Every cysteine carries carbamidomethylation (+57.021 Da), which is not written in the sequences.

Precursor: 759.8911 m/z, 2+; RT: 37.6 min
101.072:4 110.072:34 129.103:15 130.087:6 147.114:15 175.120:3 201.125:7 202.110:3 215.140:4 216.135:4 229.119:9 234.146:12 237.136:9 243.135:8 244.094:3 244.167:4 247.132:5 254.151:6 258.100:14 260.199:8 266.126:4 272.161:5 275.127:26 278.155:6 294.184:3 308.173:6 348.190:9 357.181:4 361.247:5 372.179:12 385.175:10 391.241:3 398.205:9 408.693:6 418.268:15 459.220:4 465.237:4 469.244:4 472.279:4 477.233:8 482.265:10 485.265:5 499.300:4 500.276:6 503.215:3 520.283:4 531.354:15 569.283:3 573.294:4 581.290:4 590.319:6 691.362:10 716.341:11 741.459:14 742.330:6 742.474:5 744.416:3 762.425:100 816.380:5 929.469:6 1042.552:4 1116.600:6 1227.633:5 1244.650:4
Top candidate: HHQGINEIIENSK (99%)
Mods: none
Formula: C64H103N21O22
Matched intensity: 39%
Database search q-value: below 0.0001
Taxon: Candida albicans
Precursor neutral mass: 1517.768 Da
Order not fixed by the main ion series: G4-I5, N6-E7
Explained peaks: 110.072 imm. H; 275.127 b2+; 129.103 y1-H2O+; 147.114 y1+; 234.146 y2+; 385.175 b3-H2O+; 691.362 y12++; 348.190 y3+; 477.233 y4+; 590.319 y5+; 1116.600 y10+; 929.469 b8+; 408.693 b7++; 130.087 y1-NH3+; 485.265 int(EIIE); 247.132 a2+; 816.380 b7+; 1227.633 y11-NH3+; 101.072 imm. Q; 465.237 b8++; 1244.650 y11+; 357.181 int(INE); 459.220 y4-H2O+; 216.135 y2-H2O+; 1042.552 b9+; 573.294 b5+

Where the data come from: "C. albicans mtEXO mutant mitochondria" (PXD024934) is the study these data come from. Taxon: Candida albicans. Isolated mitochondria; filter-aided sample preparation with trypsin digestion on 30 kDa spin filters; LC-MS/MS on an LTQ Orbitrap Elite. Proteolysis was carried out with trypsin. Run on LTQ Orbitrap Elite, fragmented with HCD.